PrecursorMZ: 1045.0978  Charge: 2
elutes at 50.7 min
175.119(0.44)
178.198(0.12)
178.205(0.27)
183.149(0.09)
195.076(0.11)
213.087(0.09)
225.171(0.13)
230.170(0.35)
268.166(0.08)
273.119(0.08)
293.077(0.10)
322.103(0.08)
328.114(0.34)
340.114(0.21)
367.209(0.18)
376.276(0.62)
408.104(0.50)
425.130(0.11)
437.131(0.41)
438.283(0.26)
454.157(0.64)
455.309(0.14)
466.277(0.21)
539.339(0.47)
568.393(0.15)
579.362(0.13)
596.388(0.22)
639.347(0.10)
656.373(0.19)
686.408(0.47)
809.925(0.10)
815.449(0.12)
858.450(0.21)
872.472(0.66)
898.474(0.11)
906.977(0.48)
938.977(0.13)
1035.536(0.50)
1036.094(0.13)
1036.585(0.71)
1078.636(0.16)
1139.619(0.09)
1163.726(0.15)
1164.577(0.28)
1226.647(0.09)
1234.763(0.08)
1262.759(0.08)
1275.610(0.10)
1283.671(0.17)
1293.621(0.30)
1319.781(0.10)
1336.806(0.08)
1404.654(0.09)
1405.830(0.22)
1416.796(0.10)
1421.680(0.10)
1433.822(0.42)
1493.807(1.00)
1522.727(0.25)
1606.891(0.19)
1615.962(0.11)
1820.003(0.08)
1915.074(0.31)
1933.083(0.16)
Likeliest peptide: RINVLPLGSGAIAGNPLGVDR
Confidence: very high
Modified residues: none; Chemical formula: C91H157N29O27; Precursor mass error: +0.3 ppm; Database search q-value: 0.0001; From protein: Argininosuccinate lyase (Asl, Q91YI0); Protein positions: 193-213; Protein's organism: Mus musculus; Order taken from the database: N3-V4, P6-L7, G10-A11, P16-D20
Peaks accounted for: 175.119 (y1), 268.166 (PLG internal), 273.119 (y2-17), 367.209 (b3-17), 466.277 (b4-17), 568.393 (a5), 579.362 (b5-17), 596.388 (b5), 639.347 (y6-17), 656.373 (y6), 898.474 (y9), 1036.094 (parent-18(2+)), 1036.585 (parent-17(2+)), 1078.636 (b11), 1139.619 (y12), 1226.647 (y13), 1234.763 (a13), 1262.759 (b13), 1283.671 (y14), 1319.781 (b14), 1405.830 (a15), 1416.796 (b15-17), 1433.822 (b15), 1493.807 (y16), 1606.891 (y17), 1820.003 (y19), 1915.074 (b20), 1933.083 (y20)

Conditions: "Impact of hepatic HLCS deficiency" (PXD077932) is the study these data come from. The sample comes from Mus musculus. Protease for the digest: trypsin. Which instrument and fragmentation? Orbitrap Fusion Lumos and HCD.